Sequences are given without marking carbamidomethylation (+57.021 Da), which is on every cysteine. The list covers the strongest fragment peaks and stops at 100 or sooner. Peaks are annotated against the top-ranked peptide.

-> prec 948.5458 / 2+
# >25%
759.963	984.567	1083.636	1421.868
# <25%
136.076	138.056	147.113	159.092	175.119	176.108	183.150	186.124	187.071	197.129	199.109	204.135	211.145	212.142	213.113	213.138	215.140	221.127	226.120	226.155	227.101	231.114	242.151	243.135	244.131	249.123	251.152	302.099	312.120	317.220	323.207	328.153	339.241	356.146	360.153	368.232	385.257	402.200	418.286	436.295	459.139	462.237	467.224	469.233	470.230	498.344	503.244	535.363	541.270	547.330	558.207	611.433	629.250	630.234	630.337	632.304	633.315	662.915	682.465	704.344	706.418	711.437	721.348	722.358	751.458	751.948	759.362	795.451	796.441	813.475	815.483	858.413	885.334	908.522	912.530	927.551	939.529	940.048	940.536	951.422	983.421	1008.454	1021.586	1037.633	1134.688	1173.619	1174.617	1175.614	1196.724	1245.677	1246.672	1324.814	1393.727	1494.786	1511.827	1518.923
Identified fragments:
y1+: 175.119
y3+: 385.257
y4+: 498.344
y5+: 611.433
y6+: 682.465
y8+: 927.551
y9+: 984.567
y10+: 1083.636
y11+: 1196.724
y12+: 1324.814
y12++: 662.915
y13+: 1421.868
y13++: 711.437
y14+: 1518.923
y14++: 759.963
b2+: 249.123
b8+: 912.530
b14+: 1511.827
y3-NH3+: 368.232
y14-NH3++: 751.458
y15-H2O++: 815.483
b2-H2O+: 231.114
b3-H2O+: 360.153
b7-H2O+: 795.451
b14-NH3+: 1494.786
b15-NH3++: 796.441
a2+: 221.127
parent-H2O++: 939.529
internal-LP-CO: 183.150
internal-EP-CO: 199.109
internal-LP: 211.145
internal-PK: 226.155
internal-EP: 227.101
internal-PPK: 323.207
internal-TEP: 328.153
internal-PKL: 339.241
internal-PPKL: 436.295
internal-PPKLV: 535.363
Matches:
1) FTEPPKLVGNMALLPLR (0.99)
PTMs: none
Formula: C88H146N22O22S
Calculated mass: 1895.0703 Da
Precursor error: +3.6 ppm
Share of listed intensity explained: 72%
Bonds covered: 13 of 16
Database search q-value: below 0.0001
Observed mass: 1895.077 Da

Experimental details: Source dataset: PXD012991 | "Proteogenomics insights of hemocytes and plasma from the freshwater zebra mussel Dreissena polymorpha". The sample was prepared from Dreissena polymorpha. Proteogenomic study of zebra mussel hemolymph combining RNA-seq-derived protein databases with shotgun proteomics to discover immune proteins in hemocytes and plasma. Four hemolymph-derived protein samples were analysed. The peptides come from proteins digested with trypsin. Which instrument? Q Exactive.